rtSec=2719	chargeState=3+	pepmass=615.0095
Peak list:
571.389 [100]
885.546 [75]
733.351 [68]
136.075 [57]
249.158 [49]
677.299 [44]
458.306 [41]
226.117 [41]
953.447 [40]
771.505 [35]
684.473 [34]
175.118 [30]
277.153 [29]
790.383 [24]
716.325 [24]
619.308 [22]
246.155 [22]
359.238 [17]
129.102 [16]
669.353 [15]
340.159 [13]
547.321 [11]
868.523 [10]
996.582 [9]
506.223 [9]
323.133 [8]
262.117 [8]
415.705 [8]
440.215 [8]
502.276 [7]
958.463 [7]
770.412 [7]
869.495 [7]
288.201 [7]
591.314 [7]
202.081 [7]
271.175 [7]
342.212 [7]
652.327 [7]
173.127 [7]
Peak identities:
- 175.12: y1
- 288.20: y2
- 359.24: y3
- 458.31: y4
- 571.39: y5
- 684.47: y6
- 771.51: y7
- 885.55: y8
- 506.22: b4
- 619.31: b5
- 733.35: b6
- 415.71: b7^2+
- 958.46: b8
- 271.18: y2-NH3
- 342.21: y3-NH3
- 868.52: y8-NH3
- 996.58: y9-NH3
- 547.32: y10-NH3^2+
- 669.35: b6-CH4SO
- 716.33: b6-NH3
- 591.31: a5
- 202.08: internal NS
- 226.12: internal PQ
- 340.16: internal NPQ
Best match: KTM(ox)EINPQNSIIVALR - 99%
Mass error: +1.8 ppm
Protein: Histidine kinase/HSP90-like ATPase domain-containing protein (PHATRDRAFT_55230, B7GES3)
Location: 610-625
Protein's organism: Phaeodactylum tricornutum
Residues the ladder does not order: K1-E4
Probably co-isolated: YLYIGC(cam)VDAR (2+, m/z 615.30): y2 246.16, b2 277.15, b3 440.22, y6 677.30, y7 790.38, y8 953.45

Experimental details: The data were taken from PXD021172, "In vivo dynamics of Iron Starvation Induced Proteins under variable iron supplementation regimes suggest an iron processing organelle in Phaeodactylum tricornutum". The sample derives from Phaeodactylum tricornutum. Experimental condition: material: cells. Digestion was done with trypsin. Spectra from Q Exactive Plus.